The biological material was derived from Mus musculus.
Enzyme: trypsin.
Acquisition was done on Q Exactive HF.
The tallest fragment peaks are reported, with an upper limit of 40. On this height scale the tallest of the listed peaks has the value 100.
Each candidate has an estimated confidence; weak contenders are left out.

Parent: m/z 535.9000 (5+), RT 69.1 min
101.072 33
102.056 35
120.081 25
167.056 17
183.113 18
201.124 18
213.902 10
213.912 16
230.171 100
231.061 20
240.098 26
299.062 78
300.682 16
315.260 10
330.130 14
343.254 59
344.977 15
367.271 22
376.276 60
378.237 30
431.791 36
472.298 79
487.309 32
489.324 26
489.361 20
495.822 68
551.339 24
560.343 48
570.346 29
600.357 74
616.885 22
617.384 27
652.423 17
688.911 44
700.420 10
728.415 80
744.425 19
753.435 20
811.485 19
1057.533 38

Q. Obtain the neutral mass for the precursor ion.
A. Multiplying (m/z − 1.00728) by 5 gives a neutral mass of 2674.464 Da.

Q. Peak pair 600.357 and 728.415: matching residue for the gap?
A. The residue matching the gap of 128.058 is glutamine (Q), residue mass 128.059.

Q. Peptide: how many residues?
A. 17 residues long.

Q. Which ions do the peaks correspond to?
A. [(101.072, "Imm-Q"), (102.056, "Imm-E"), (183.113, "internal SL-H2O"), (201.124, "internal SL"), (230.171, "cleaved tag"), (231.061, "internal DD"), (315.260, "a1"), (330.130, "internal VDD"), (343.254, "b1"), (367.271, "y2++"), (376.276, "y1"), (431.791, "y3++"), (472.298, "b2"), (487.309, "y4-NH3++"), (495.822, "y4++"), (551.339, "y5-H2O++"), (560.343, "y5++"), (600.357, "b3"), (616.885, "y6++"), (617.384, "y6++ isotope"), (688.911, "y8++"), (700.420, "a4"), (728.415, "b4"), (744.425, "y9-H2O++"), (753.435, "y9++"), (1057.533, "b7")]

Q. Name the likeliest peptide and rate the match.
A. (tmt)-LEQQVDDLEGSLEQEK(tmt)K(tmt) - 99%

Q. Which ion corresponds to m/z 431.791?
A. m/z 431.791 represents y3++, namely the last 3 residues (EKK), charge 2+.

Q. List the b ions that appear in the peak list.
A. b1, b2, b3, b4 and b7.

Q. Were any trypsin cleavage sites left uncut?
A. 1, C-terminal to K16.